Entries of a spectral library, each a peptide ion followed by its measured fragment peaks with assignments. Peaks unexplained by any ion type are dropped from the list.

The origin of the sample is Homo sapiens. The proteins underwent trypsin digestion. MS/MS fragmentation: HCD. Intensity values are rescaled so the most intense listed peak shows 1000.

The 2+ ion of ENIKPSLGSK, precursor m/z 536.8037
#1 84.045 <52> (immonium E-18)
#2 84.081 <271> (immonium K-17)
#3 86.097 <233> (immonium L/I)
#4 101.108 <19> (immonium K)
#5 102.055 <59> (a1)
#6 129.102 <717> (y1-18)
#7 130.086 <127> (y1-17)
#8 147.113 <181> (y1)
#9 216.098 <25> (a2)
#10 216.134 <19> (y2-18)
#11 226.082 <130> (b2-18)
#12 227.066 <20> (b2-17)
#13 234.145 <73> (y2)
#14 242.187 <69> (internal IK)
#15 244.093 <408> (b2)
#16 291.166 <117> (y3)
#17 298.174 <15> (internal PSL)
#18 339.164 <39> (b3-18)
#19 357.178 <69> (b3)
#20 358.719 <22> (y7^2)
#21 404.250 <64> (y4)
#22 442.229 <42> (internal PSLGS)
#23 463.767 <18> (y9-17^2)
#24 472.280 <87> (y9^2)
#25 491.282 <52> (y5)
#26 527.799 <494> (precursor-18^2)
#27 570.323 <102> (y6-18)
#28 588.335 <1000> (y6)
#29 698.416 <57> (y7-18)
#30 716.431 <287> (y7)
#31 829.514 <90> (y8)
Assignment confidence: firm, 99%

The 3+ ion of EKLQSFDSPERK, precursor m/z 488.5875
#1 120.081 <1000> (immonium F)
#2 129.103 <374> (y1-18)
#3 207.114 <92> (internal SF-28)
#4 235.108 <27> (internal SF)
#5 240.134 <238> (b2-18)
#6 242.150 <85> (internal LQ)
#7 263.104 <36> (internal FD)
#8 265.159 <273> (y4^2)
#9 303.214 <115> (y2)
#10 308.674 <285> (y5^2)
#11 350.137 <34> (internal SFD)
#12 353.218 <88> (b3-18)
#13 366.189 <35> (y6^2)
#14 371.230 <42> (b3)
#15 432.258 <79> (y3)
#16 445.575 <73> (y11^3)
#17 474.230 <70> (y8-18^2)
#18 481.278 <45> (b4-18)
#19 482.585 <246> (precursor-18^3)
#20 529.311 <604> (y4)
#21 538.262 <36> (y9-18^2)
#22 538.760 <192> (y9-17^2)
#23 547.268 <101> (y9^2)
#24 568.304 <158> (b5-18)
#25 603.807 <131> (y10^2)
#26 616.341 <479> (y5)
#27 713.356 <30> (y6-18)
#28 714.349 <31> (y6-17)
#29 731.367 <377> (y6)
#30 830.408 <107> (b7-18)
#31 848.408 <87> (b7)
#32 878.438 <39> (y7)
#33 965.469 <217> (y8)
Assignment confidence: firm, 99%

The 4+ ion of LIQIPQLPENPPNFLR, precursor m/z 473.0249
#1 101.071 <341> (immonium Q)
#2 102.055 <267> (immonium E)
#3 120.081 <998> (immonium F)
#4 158.093 <98> (y1-17)
#5 175.119 <485> (y1)
#6 183.149 <119> (internal IP-28)
#7 199.108 <438> (internal PE-28)
#8 199.180 <558> (a2)
#9 211.144 <93> (internal IP)
#10 212.101 <140> (internal NP)
#11 214.154 <200> (internal IQ-28)
#12 226.118 <716> (internal PQ)
#13 227.102 <495> (internal PE)
#14 227.174 <325> (b2)
#15 242.149 <367> (internal IQ)
#16 288.201 <213> (y2)
#17 323.686 <127> (y5^2)
#18 339.202 <235> (internal QIP)
#19 341.146 <401> (internal PEN)
#20 355.233 <1000> (b3)
#21 372.213 <279> (y6^2)
#22 435.270 <158> (y3)
#23 468.319 <251> (b4)
#24 549.315 <206> (y4)
#25 646.366 <658> (y5)
#26 693.426 <94> (b6)
#27 726.390 <104> (y6-17)
#28 743.417 <757> (y6)
#29 857.462 <301> (y7)
#30 986.495 <150> (y8)
Assignment confidence: firm, 99%